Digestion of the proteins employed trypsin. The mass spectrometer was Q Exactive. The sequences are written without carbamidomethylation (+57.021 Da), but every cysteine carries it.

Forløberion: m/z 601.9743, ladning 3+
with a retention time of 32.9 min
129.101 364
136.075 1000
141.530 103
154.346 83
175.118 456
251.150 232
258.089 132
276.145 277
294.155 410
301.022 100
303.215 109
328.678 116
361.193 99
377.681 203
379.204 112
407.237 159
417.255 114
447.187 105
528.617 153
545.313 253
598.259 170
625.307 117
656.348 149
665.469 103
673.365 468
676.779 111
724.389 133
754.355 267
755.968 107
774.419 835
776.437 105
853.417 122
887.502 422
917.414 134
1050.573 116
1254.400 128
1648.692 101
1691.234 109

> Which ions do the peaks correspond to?
175.118 is y1 +R; 303.215 is y2 +K; 417.255 is y3 +N; 545.313 is y4 +Q; 673.365 is y5 +Q; 774.419 is y6 +T; 887.502 is y7 +L; 1050.573 is y8 +Y; 294.155 is b3 +GVH; 407.237 is b4 +L; 625.307 is b6 +AM(+15.99); 754.355 is b7 +E; 377.681 is b7 2+; 917.414 is b8 +Y; 656.348 is y5-NH3; 328.678 is y5-NH3 2+; 379.204 is y6-NH3 2+; 276.145 is b3-H2O; 853.417 is b8-CH4SO; 129.101 is a2; 251.150 is int HL; 136.075 is Y immonium

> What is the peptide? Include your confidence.
1. GVHLAM(+15.99)EYLTQQNKR (99%)

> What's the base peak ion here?
The m/z 136.075 peak is Y immonium, meaning the immonium ion of tyrosine.